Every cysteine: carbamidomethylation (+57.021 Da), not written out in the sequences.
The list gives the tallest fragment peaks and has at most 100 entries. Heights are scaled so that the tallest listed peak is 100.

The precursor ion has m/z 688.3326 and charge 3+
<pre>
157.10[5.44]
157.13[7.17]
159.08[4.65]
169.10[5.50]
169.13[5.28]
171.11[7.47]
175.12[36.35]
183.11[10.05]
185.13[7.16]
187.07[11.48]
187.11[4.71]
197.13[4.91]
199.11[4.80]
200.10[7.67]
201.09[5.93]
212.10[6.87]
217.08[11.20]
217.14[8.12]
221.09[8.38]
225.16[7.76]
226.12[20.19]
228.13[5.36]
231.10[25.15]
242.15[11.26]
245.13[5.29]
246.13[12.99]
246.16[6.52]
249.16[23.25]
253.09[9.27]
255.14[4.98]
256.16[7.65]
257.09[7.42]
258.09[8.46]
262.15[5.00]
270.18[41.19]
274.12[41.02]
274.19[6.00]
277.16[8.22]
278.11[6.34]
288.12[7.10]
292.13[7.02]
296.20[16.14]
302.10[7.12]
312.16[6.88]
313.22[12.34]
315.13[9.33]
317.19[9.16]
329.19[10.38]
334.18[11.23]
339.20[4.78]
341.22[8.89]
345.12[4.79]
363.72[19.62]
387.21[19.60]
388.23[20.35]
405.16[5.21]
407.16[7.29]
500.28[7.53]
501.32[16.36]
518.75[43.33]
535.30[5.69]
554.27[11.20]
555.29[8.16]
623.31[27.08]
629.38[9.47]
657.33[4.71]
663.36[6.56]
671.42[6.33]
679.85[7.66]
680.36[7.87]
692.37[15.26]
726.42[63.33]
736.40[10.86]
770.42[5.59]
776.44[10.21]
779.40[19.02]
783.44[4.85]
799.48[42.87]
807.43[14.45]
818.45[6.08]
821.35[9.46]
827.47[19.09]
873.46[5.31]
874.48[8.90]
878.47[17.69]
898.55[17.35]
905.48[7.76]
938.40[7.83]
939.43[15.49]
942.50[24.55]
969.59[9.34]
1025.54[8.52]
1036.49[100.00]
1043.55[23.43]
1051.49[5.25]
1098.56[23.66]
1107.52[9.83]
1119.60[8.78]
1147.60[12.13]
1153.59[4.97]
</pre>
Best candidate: LCLMSTDAQTDTPQIAAAR
Probability correct: 99%
Modified residues: only the fixed ones | Formula: C84H143N25O31S2 | Theoretical neutral mass: 2061.9823 Da | Error: -3.1 ppm | Explained intensity: 29% | Source protein: Hydrolase, alpha/beta fold family (SPO1289, Q5LTX1) | Position in protein: 83-101 | Neutral mass: 2061.976 Da
Fragment annotation: y(1) 175.12 | a(2) 246.13 | y(2) 246.16 | int. IAA 256.16 | b(2) 274.12 | int. TDA 288.12 | int. DAQ 315.13 | y(3) 317.19 | int. PQI 339.20 | y(7)²⁺ 363.72 | b(3) 387.21 | y(4) 388.23 | int. CLM 405.16 | y(5) 501.32 | y(6) 629.38 | y(7) 726.42 | b(7) 821.35 | y(8) 827.47 | y(9) 942.50 | y(10)-H2O 1025.54 | y(10) 1043.55 | y(11)-H2O 1153.59

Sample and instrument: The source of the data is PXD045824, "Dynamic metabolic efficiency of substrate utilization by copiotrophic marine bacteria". Species in the dataset: Alteromonas macleodii and Ruegeria pomeroyi DSS-3. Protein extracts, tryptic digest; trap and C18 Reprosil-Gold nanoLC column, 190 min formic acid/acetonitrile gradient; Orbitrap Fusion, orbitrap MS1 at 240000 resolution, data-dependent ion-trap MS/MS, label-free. Recorded for this sample: strain: DSS-3; material: cells; medium: acetate. Proteins were cut into peptides with trypsin. For these measurements the instrument was Orbitrap Fusion.